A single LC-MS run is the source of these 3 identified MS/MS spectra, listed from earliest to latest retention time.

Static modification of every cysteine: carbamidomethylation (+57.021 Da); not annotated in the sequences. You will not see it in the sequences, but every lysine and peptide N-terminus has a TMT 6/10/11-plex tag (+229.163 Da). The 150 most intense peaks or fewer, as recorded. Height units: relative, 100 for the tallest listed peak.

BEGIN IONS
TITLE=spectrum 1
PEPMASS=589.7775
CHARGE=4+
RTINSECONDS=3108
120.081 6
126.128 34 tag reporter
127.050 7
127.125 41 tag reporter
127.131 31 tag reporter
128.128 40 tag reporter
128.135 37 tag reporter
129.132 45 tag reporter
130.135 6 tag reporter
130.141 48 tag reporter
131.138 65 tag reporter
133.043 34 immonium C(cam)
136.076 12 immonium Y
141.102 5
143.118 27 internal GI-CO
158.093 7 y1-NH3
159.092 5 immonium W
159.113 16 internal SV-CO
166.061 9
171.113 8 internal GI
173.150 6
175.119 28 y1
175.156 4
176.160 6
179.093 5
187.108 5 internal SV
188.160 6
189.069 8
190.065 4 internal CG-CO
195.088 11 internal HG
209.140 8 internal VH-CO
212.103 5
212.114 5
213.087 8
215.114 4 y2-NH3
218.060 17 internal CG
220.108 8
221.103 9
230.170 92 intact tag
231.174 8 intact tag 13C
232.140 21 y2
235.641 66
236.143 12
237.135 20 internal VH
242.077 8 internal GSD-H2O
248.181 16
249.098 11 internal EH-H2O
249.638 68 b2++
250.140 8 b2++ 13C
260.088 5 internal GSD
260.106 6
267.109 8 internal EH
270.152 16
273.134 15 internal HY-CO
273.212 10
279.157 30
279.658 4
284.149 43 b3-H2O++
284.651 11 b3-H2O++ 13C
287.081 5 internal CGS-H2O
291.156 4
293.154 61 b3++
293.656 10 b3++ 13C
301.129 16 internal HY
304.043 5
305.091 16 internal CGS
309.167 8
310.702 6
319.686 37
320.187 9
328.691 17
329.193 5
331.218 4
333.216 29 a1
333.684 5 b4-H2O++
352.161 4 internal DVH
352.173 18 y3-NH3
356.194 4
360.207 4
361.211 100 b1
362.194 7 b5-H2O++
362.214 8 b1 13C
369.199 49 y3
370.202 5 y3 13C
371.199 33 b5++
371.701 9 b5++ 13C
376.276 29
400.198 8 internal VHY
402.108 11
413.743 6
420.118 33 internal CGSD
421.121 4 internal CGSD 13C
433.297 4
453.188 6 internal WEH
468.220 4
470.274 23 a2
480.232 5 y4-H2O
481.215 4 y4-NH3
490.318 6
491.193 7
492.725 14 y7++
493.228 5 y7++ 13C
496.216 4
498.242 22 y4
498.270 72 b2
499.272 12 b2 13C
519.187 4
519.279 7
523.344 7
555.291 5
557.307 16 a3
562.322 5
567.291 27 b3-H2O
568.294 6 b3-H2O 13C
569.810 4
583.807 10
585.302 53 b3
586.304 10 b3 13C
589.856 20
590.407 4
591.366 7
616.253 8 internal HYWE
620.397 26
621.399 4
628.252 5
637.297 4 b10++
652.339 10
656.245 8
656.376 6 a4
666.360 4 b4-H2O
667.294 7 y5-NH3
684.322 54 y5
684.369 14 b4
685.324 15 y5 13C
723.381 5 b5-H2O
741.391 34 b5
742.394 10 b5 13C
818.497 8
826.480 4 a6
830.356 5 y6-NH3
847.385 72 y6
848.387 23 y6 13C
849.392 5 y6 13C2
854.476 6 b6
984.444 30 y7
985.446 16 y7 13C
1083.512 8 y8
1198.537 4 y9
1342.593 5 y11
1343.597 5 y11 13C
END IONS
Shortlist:
  MHSVGICGSDVHYWEHGR: 0.99
Calculated monoisotopic mass: 2355.0840 Da; Share of listed intensity explained: 77%; Cleavages seen: 16 of 17; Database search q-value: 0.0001; Precursor neutral mass: 2355.081 Da

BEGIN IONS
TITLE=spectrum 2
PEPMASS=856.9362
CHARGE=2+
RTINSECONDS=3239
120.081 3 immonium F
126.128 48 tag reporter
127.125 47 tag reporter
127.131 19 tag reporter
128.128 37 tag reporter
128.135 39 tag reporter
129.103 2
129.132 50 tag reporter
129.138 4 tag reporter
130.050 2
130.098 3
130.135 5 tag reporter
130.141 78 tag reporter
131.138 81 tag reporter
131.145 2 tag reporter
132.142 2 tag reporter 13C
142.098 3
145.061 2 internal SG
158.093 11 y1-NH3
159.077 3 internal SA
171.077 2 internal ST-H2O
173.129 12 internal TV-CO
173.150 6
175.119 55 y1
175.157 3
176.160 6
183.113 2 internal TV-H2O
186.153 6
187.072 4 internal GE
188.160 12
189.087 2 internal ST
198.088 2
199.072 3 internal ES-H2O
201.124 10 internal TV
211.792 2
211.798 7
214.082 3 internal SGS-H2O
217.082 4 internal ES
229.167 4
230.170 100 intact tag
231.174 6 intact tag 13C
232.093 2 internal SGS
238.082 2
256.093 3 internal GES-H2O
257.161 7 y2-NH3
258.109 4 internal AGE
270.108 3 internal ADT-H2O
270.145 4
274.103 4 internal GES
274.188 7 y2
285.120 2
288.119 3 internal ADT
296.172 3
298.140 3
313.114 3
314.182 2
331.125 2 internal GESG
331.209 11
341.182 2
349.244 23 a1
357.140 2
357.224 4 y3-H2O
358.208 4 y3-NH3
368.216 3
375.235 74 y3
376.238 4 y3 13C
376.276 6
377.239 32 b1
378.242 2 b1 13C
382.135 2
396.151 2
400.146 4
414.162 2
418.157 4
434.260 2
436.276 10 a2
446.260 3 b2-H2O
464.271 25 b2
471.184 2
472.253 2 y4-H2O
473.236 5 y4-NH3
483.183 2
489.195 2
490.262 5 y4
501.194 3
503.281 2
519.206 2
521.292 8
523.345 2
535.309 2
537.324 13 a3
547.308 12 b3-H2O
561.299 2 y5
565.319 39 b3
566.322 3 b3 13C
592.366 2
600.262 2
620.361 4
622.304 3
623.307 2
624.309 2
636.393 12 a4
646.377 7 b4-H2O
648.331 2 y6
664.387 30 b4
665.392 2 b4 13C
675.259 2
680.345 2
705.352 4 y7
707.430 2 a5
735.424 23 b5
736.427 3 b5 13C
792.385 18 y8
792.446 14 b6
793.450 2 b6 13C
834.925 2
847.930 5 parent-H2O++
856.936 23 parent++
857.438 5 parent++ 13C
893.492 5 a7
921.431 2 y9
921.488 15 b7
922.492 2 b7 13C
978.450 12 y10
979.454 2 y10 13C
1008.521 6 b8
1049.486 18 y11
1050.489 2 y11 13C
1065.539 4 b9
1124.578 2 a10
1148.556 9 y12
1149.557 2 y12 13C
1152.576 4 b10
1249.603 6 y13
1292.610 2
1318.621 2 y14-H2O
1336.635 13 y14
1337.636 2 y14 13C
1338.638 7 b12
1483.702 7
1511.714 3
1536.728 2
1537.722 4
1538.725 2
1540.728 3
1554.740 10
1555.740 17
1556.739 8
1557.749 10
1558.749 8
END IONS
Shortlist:
  FSTVAGESGSADTVR: 0.99
Calculated monoisotopic mass: 1711.8580 Da; Share of listed intensity explained: 84%; Cleavages seen: 14 of 14; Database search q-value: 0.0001; Precursor neutral mass: 1711.858 Da

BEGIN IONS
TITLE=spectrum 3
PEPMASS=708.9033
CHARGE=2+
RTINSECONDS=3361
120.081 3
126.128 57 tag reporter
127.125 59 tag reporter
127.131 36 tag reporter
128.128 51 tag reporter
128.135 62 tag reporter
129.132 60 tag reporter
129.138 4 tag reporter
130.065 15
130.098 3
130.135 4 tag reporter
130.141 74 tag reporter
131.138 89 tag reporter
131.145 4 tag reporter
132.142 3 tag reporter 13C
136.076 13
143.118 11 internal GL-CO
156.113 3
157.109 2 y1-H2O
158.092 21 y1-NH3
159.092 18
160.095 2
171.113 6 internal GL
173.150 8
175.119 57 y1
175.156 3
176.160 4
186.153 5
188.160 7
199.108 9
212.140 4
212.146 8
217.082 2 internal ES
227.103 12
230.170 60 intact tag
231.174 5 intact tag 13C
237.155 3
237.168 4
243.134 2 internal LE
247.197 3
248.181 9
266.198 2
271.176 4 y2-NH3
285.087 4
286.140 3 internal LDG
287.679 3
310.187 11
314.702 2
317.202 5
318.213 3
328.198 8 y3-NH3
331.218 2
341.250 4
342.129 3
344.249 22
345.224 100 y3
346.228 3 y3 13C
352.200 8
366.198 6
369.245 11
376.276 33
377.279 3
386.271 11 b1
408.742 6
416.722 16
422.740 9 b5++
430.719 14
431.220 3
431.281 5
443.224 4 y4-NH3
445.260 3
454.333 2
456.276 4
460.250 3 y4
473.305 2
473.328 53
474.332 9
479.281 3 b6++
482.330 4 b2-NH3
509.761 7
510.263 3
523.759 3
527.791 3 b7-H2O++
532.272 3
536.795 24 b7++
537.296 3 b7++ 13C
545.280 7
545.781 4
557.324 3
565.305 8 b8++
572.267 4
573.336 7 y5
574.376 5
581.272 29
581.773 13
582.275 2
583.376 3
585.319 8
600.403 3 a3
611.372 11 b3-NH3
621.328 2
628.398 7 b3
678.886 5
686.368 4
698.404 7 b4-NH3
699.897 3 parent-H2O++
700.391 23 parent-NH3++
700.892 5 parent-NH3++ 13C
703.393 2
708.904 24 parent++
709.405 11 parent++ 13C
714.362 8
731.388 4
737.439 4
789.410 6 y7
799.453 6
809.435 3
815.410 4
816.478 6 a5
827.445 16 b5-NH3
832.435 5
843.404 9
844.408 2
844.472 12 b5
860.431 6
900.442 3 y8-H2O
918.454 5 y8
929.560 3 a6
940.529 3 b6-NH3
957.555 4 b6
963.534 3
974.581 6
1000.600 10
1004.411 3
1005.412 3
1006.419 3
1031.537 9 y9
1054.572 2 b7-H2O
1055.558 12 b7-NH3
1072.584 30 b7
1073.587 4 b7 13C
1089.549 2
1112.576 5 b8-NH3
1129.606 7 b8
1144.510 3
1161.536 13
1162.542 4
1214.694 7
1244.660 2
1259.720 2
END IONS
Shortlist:
  RLESELDGLR: 0.99
Calculated monoisotopic mass: 1415.7935 Da; Share of listed intensity explained: 65%; Cleavages seen: 8 of 9; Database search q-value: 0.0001; Precursor neutral mass: 1415.792 Da

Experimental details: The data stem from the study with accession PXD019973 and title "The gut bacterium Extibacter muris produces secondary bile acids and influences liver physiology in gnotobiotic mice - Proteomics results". The sample was taken from Mus musculus. Experimental condition: material: liver. The proteins were cleaved with trypsin. Tandem mass spectra were obtained on Q Exactive HF.